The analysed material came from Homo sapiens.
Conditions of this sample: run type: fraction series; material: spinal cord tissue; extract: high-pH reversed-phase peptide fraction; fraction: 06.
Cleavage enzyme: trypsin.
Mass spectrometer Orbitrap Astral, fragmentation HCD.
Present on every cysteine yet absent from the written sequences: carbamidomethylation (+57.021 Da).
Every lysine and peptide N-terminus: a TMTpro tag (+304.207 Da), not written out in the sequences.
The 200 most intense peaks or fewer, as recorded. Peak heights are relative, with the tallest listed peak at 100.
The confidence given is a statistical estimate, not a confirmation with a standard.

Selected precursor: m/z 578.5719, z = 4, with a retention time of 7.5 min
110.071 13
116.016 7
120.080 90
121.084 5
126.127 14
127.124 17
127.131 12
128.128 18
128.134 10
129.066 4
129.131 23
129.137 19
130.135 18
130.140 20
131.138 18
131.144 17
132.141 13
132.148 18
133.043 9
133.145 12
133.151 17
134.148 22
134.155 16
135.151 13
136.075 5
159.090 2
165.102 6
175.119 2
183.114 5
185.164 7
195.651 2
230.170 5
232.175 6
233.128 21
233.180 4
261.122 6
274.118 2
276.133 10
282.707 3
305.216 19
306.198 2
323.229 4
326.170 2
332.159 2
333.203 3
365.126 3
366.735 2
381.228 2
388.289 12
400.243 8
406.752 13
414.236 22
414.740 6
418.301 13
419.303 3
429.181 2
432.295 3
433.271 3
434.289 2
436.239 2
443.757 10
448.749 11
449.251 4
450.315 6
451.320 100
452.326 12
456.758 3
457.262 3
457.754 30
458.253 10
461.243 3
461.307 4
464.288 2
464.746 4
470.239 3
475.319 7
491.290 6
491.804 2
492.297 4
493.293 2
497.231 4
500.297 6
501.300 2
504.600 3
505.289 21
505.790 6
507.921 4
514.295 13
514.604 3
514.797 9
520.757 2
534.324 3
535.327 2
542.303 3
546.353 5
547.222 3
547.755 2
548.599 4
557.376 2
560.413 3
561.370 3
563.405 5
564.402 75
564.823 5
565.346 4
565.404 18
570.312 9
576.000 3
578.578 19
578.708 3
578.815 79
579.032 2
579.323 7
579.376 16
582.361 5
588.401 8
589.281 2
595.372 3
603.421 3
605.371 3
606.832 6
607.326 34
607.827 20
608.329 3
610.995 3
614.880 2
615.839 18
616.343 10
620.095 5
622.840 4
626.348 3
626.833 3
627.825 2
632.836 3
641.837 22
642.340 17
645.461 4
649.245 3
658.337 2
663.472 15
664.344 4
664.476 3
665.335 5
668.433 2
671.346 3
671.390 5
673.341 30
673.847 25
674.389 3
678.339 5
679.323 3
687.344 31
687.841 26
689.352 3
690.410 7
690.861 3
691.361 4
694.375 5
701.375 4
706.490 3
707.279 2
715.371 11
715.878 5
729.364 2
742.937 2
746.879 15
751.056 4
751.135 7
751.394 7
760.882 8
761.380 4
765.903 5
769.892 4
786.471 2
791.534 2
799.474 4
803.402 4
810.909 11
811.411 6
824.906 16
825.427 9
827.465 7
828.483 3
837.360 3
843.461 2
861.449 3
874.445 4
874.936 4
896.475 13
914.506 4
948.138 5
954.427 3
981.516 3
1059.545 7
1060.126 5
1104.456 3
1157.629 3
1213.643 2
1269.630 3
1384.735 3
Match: IQSGHSLEGCFQVIK
How sure: confident, 99%
Also possible: none
PTMs: only the fixed ones
Formula: C90[13C]14H169N23[15N]4O29S
Precursor error: -2.9 ppm
Intensity explained: 57%
Bonds covered: 12 of 14
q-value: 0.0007
From protein: Ubiquitin-like modifier-activating enzyme 6 (UBA6, A0AVT1)
Protein positions: 673-687
Residues whose order the peaks leave open: S3-G4, E8-G9
Assignments: 110.071 imm H, 120.080 imm F, 121.084 imm F 13C, 126.127 tag reporter, 127.124 tag reporter, 127.131 tag reporter, 128.128 tag reporter, 128.134 tag reporter, 129.131 tag reporter, 129.137 tag reporter, 130.135 tag reporter, 130.140 tag reporter, 131.138 tag reporter, 131.144 tag reporter, 132.141 tag reporter, 132.148 tag reporter, 133.043 imm C(cam), 133.145 tag reporter, 133.151 tag reporter, 134.148 tag reporter, 134.155 tag reporter, 135.151 tag reporter, 276.133 int. FQ, 282.707 y(2)^2, 305.216 tag ion, 365.126 int. GCF, 414.236 b(5)^2, 414.740 b(5)^2 13C, 418.301 b(1), 419.303 b(1) 13C, 434.289 y(1)-NH3, 448.749 b(6)-H2O^2, 449.251 b(6)-H2O^2 13C, 451.320 y(1), 452.326 y(1) 13C, 457.754 b(6)^2, 458.253 b(6)^2 13C, 505.289 b(7)-H2O^2, 505.790 b(7)-H2O^2 13C, 514.295 b(7)^2, 514.797 b(7)^2 13C, 546.353 b(2), 564.402 y(2), 565.404 y(2) 13C, 570.312 b(8)-NH3^2, 607.326 b(9)^2, 607.827 b(9)^2 13C, 608.329 b(9)^2 13C2, 645.461 y(3)-H2O, 663.472 y(3), 664.476 y(3) 13C, 678.339 b(10)-H2O^2, 687.344 b(10)^2, 687.841 b(10)^2 13C, 690.410 b(4), 760.882 b(11)^2, 761.380 b(11)^2 13C, 791.534 y(4), 799.474 a(5), 824.906 b(12)^2, 827.465 b(5), 874.445 b(13)^2, 896.475 b(6)-H2O, 914.506 b(6), 1213.643 b(9)